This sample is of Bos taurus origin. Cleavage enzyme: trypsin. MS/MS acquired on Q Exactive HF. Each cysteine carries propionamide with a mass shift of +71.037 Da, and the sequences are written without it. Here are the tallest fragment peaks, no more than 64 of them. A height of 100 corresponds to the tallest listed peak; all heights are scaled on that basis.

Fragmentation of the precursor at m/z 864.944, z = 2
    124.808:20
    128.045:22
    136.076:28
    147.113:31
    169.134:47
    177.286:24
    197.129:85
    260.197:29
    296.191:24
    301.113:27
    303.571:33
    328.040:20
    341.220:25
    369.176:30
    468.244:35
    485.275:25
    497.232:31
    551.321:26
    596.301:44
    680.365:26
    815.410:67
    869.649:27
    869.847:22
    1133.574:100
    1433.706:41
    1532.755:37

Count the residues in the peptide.
15 residues in total.

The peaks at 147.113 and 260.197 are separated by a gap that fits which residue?
Gap of 113.084 observed, consistent with residue mass 113.084 for leucine or isoleucine (L/I).

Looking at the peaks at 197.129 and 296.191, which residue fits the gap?
A difference of 99.062 is observed; it matches valine (V), residue mass 99.068.

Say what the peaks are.
y1 +K = 147.113; y2 +I = 260.197; y4 +YQ = 551.321; y5 +E = 680.365; y9 = 1133.574; y12 +GDQ = 1433.706; y13 +V = 1532.755; y14^2+ +P = 815.410; b2 +VP = 197.129; b3 +V = 296.191; b5 +GD = 468.244; b6 +Q = 596.301; a2 = 169.134; internal-GDQ = 301.113; internal-PVGD = 369.176; internal-PVGDQ = 497.232; immonium Y = 136.076

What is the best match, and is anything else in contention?
VPVGDQPQDIEYQIK, probability 0.99

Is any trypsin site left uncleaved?
No, none.

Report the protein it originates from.
Dynamin-2 (DNM2, A6H7I5), residues 143 to 157.